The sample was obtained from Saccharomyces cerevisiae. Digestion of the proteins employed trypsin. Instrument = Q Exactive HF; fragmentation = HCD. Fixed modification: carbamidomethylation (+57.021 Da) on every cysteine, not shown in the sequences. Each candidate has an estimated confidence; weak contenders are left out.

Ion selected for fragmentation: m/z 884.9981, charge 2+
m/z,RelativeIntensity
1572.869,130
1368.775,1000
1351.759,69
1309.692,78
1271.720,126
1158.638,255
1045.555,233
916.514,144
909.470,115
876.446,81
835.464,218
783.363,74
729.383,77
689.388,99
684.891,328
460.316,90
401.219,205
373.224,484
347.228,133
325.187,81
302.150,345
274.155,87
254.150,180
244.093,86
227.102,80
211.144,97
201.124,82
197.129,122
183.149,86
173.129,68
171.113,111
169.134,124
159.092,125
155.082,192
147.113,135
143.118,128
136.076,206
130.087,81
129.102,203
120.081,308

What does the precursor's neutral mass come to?
The value is 1767.982 Da, the product of (m/z − 1.00728) and 2.

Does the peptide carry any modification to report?
None.

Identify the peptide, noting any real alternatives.
1. VPGFPLLENLNDISLK: 99%

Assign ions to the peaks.
y1 at 147.113 | y3 at 347.228 | y4 at 460.316 | y6 at 689.388 | y8 at 916.514 | y9 at 1045.555 | y10 at 1158.638 | y11 at 1271.720 | y12 at 1368.775 | y12(2+) at 684.891 | y14 at 1572.869 | y15(2+) at 835.464 | b2 at 197.129 | b3 at 254.150 | b4 at 401.219 | b12 at 1309.692 | y1-H2O at 129.102 | y1-NH3 at 130.087 | y12-NH3 at 1351.759 | a2 at 169.134 | a4 at 373.224 | internal PG at 155.082 | internal IS-CO at 173.129 | internal PL-CO at 183.149 | internal IS at 201.124 | internal PL at 211.144 | internal EN at 244.093 | internal PGF at 302.150 | Imm-F at 120.081

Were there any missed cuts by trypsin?
It has none.

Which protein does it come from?
Phosphoribosylformylglycinamidine synthase (ADE6, P38972), residues 144 to 159.